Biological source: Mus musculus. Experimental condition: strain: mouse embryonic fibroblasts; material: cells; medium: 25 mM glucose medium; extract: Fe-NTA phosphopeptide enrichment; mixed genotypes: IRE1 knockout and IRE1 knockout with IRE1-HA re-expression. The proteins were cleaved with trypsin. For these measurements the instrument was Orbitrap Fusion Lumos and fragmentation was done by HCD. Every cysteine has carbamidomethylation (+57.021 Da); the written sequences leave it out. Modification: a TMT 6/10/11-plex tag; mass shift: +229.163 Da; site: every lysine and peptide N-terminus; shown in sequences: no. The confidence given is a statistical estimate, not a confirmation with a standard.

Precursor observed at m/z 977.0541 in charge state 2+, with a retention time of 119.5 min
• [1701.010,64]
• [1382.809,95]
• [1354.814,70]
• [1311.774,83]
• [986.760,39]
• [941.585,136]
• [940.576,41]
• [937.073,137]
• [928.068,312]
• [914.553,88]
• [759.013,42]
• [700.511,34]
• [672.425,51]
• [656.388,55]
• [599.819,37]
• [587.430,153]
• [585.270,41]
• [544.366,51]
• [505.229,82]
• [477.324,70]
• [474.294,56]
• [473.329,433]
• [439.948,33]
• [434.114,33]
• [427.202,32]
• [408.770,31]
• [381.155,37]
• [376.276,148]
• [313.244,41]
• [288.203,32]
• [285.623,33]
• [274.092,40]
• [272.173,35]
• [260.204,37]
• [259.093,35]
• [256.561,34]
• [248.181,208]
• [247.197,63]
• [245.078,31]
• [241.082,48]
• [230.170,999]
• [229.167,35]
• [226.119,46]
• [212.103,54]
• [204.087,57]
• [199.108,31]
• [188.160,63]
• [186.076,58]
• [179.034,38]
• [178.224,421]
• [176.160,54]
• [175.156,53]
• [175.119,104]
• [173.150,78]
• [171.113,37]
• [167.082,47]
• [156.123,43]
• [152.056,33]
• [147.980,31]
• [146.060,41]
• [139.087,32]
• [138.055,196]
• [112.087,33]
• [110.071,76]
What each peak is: internal GAP = 226.119; cleaved tag = 230.170; y1 = 376.276; y2 = 473.329; y3 = 544.366; b1 = 587.430; b9-H3PO4²⁺ = 656.388; y5 = 672.425; b2 = 700.511; y7 = 914.553; precursor-H3PO4²⁺ = 928.068; b5-H3PO4 = 941.585; b9-H3PO4 = 1311.774; b10-H3PO4 = 1382.809
Best match: KLS[+79.9663]GDLEAGAPK
Certainty: 0.99
Also possible: none close
Modifications: phosphorylation on S3
Theoretical neutral mass: 1952.0952 Da
Bond coverage: 7 of 11
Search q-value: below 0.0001
From protein: Treacle protein (Tcof1, O08784)
Position in protein: 1189-1200
Neutral mass: 1952.094 Da
Residues the ladder does not order: S3-D5, L6-E7, A8-G9